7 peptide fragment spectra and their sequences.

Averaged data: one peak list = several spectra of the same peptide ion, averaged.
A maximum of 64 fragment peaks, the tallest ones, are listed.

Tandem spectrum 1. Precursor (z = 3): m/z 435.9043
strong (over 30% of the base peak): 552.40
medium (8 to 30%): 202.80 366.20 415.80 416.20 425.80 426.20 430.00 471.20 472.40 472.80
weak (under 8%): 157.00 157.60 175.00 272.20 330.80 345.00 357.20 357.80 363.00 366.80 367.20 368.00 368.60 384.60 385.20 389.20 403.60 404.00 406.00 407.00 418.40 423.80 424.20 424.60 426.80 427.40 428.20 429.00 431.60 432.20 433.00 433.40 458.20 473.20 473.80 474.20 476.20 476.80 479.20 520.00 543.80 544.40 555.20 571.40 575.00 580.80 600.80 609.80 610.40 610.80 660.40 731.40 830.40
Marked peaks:
330.80,y(5)++
366.20,y(6)++ +A
415.80,y(7)++ +V
472.40,y(8)++ +I
552.40,y(9)++ +C(+57.02)
609.80,y(10)++ +D
363.00,b(3) +SDC(+57.02)
175.00,a(2)
430.00,prec-H2O+++
Shortlist:
1. SDC(+57.02)IVAFRPIK, 99%
Modifications: carbamidomethylation on C3 | Explained intensity: 49%

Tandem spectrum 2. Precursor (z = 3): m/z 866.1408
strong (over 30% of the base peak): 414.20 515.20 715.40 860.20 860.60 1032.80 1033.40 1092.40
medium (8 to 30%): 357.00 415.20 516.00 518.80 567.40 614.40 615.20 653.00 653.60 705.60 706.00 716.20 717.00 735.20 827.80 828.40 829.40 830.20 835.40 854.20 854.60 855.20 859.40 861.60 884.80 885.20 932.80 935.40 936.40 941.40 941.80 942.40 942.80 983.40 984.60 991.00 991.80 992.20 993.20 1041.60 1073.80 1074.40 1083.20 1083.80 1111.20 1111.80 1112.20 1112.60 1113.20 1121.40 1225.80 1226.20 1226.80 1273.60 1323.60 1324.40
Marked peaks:
414.20,y(4)
515.20,y(5) +T
614.40,y(6) +V
715.40,y(7) +T
828.40,y(8) +L
1273.60,y(13)
935.40,b(10)
1323.60,b(14)
706.00,b(15)++ +S
835.40,b(18)++ +SDG
885.20,b(19)++ +V
941.40,b(20)++ +L
992.20,b(21)++ +T
1041.60,b(22)++ +V
1092.40,b(23)++ +T
1225.80,b(26)++ +GPL
1032.80,b(22)-H2O++
860.20,prec-H2O+++
415.20,y(4) isotope
829.40,y(8) isotope
936.40,b(10) isotope
1324.40,b(14) isotope
Shortlist:
1. VPVGVDPASITSSLSSDGVLTVTGPLK, 90%
Modifications: none | Explained intensity: 47%

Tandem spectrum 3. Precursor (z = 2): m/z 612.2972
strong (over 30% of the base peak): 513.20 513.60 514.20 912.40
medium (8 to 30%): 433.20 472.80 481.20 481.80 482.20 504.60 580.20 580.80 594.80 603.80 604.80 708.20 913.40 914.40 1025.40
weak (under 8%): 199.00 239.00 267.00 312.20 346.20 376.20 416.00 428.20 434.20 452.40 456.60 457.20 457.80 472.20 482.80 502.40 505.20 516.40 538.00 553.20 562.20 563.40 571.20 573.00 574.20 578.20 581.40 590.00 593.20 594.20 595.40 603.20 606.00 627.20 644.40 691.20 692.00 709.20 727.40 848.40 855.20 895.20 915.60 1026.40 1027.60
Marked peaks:
376.20,y(3) +SNR
433.20,y(4) +G
580.20,y(5) +M(+15.99)
708.20,y(6) +Q
428.20,y(7)++ +M(+15.99)
912.40,y(8) +G
456.60,y(8)++
1025.40,y(9) +I
513.20,y(9)++
312.20,b(3) +VVI
644.40,b(6) +GM(+15.99)Q
848.40,b(8) +M(+15.99)G
562.20,y(5)-H2O
691.20,y(6)-NH3
627.20,b(6)-NH3
434.20,y(4) isotope
709.20,y(6) isotope
913.40,y(8) isotope
1026.40,y(9) isotope
Shortlist:
1. VVIGM(+15.99)QM(+15.99)GSNR, 99%
Modifications: oxidation on M5 and oxidation on M7 | Explained intensity: 43%

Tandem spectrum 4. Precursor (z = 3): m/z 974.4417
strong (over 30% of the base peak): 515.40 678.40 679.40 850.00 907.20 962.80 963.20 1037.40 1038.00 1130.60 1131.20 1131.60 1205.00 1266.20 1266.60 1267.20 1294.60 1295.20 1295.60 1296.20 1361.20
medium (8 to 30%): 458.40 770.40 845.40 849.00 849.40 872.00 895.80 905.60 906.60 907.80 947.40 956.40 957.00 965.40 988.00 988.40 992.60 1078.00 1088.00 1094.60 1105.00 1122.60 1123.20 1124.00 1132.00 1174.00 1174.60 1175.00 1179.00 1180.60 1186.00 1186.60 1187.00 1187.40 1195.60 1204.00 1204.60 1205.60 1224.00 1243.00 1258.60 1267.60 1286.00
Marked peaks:
458.40,y(4)
515.40,y(5) +G
678.40,y(6) +Y
905.60,y(8) +NL
992.60,y(9) +S
1180.60,y(11) +ST
1295.60,y(12) +D
849.00,y(16)++
988.00,y(18)++ +YD
1037.40,y(19)++ +V
1130.60,y(21)++ +SV
1174.00,y(22)++ +S
1266.20,y(24)++ +PS
1294.60,y(25)++ +G
947.40,b(10)
965.40,b(19)++
1122.60,b(22)++ +SNL
1204.00,b(23)++ +Y
956.40,b(19)-H2O++
679.40,y(6) isotope
Shortlist:
1. SDMGPSSSVVYDTGDKDSTSNLYGPSVR, 99%
Modifications: none | Explained intensity: 38%

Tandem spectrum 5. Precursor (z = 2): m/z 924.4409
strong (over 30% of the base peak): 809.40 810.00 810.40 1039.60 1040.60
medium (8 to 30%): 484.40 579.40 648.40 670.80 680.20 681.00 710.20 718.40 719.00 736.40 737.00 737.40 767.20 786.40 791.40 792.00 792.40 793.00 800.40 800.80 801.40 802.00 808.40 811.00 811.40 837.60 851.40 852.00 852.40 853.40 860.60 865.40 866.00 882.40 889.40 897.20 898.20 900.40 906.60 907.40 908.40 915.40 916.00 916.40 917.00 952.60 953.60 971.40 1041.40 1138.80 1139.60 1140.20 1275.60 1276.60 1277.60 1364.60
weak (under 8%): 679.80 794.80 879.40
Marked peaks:
484.40,y(4)
718.40,y(6) +AY
952.60,y(8) +SF
1039.60,y(9) +S
1138.80,y(10) +V
1275.60,y(11) +H
809.40,b(7)
1364.60,b(12)
794.80,b(14)++ +SH
791.40,b(7)-H2O
879.40,b(8)-NH3
915.40,prec-H2O++
953.60,y(8) isotope
1276.60,y(11) isotope
Shortlist:
1. TEPNMHVSSFAYSHIK, 99%
Modifications: none | Explained intensity: 29%

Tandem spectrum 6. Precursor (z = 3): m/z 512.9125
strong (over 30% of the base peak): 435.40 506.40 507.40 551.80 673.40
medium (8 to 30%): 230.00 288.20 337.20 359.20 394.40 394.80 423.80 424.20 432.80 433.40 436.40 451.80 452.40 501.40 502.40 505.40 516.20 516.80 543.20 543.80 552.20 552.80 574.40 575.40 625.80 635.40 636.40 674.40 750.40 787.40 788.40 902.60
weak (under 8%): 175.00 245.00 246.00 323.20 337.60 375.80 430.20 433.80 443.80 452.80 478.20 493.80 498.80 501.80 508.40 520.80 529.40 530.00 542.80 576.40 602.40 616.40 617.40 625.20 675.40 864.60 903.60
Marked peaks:
435.40,y(3) +FLR
506.40,y(4) +A
635.40,y(5) +E
451.80,b(7)++
516.20,b(8)++ +E
551.80,b(9)++ +A
542.80,b(9)-H2O++
288.20,b(2) or y(2)
436.40,y(3) isotope
Shortlist:
1. TWDQNAWEAFLR, 90%
Modifications: none | Explained intensity: 34%

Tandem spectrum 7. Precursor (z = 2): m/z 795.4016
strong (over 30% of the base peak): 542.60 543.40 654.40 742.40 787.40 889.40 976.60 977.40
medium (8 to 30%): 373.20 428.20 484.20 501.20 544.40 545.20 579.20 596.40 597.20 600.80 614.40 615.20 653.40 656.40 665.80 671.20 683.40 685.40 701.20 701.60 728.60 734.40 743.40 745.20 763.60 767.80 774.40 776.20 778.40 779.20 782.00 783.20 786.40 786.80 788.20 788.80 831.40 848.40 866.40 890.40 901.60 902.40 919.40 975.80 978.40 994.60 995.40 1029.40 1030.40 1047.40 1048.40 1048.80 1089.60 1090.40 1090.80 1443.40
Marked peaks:
543.40,y(5)
671.20,y(6) +Q
742.40,y(7) +A
889.40,y(8) +F
976.60,y(9) +S
1089.60,y(10) +I
373.20,b(3) +WGE
501.20,b(4) +Q
614.40,b(5) +I
701.20,b(6) +S
848.40,b(7) +F
919.40,b(8) +A
1047.40,b(9) +Q
428.20,y(4)-H2O
653.40,y(6)-H2O
654.40,y(6)-NH3
484.20,b(4)-NH3
596.40,b(5)-H2O
683.40,b(6)-H2O
831.40,b(7)-NH3
902.40,b(8)-NH3
1029.40,b(9)-H2O
786.40,prec-H2O++
544.40,y(5) isotope
743.40,y(7) isotope
890.40,y(8) isotope
977.40,y(9) isotope
Shortlist:
1. WGEQISFAQPDALK, 99%
Modifications: none | Explained intensity: 52%

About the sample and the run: Biological source: Danio rerio. Frag. method: CID. Fragment m/z values are accurate only to about 0.5.